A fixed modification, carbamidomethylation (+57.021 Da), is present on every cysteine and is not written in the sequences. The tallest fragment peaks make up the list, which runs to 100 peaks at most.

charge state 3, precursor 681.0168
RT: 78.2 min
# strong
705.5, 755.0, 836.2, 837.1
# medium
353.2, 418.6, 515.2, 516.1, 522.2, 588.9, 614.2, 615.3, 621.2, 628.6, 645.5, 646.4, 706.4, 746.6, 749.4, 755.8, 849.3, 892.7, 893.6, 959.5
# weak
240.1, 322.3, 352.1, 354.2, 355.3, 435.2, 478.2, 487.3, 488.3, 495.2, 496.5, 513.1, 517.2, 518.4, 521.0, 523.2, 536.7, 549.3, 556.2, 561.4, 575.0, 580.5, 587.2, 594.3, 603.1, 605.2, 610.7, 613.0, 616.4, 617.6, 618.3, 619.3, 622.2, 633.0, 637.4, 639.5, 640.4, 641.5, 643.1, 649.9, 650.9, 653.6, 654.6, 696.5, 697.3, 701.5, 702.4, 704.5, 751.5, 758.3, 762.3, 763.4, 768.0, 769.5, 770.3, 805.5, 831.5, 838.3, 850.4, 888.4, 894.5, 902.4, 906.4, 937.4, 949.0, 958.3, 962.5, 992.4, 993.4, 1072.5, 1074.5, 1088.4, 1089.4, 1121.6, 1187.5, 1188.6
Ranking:
1) QQLYVSSNEGVSQVSLHR(+10) 99%
Modifications: a heavy SILAC label on R18
Formula: C80[13C]6H139N23[15N]4O30
Monoisotopic mass: 2040.0264 Da
Share of listed intensity explained: 41%
Backbone bonds with an ion: 10 of 17
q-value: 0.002
Taxon: Homo sapiens
Fragment matches: y14++ = 755.0, y13++ = 705.5, y7 or y15++ = 836.2, b4-NH3 or b9-H2O++ = 516.1, y4 = 522.2, b3-NH3 = 353.2, b5-H2O = 614.2, y16++ = 892.7, y5 = 621.2, y6 = 749.4, b4-H2O = 515.2, y7++ = 418.6, y9 = 992.4, y5 isotope = 622.2, b3-NH3 isotope = 354.2, y4 isotope = 523.2, y10 = 1121.6, y9 isotope = 993.4, y3 = 435.2

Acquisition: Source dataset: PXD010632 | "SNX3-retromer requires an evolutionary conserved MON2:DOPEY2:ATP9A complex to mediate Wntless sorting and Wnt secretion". The specimen is from Homo sapiens. Sample conditions: strain: RPE-1; material: cell lysate; extract: GFP nanotrap immunoprecipitation; silac channels: GFP (light), GFP-SNX3 (medium), GFP-SNX12 (heavy). Proteolysis: trypsin. The instrument was LTQ Orbitrap Velos, and the fragmentation method was CID. MS2 resolution: low (0.5 m/z tolerance).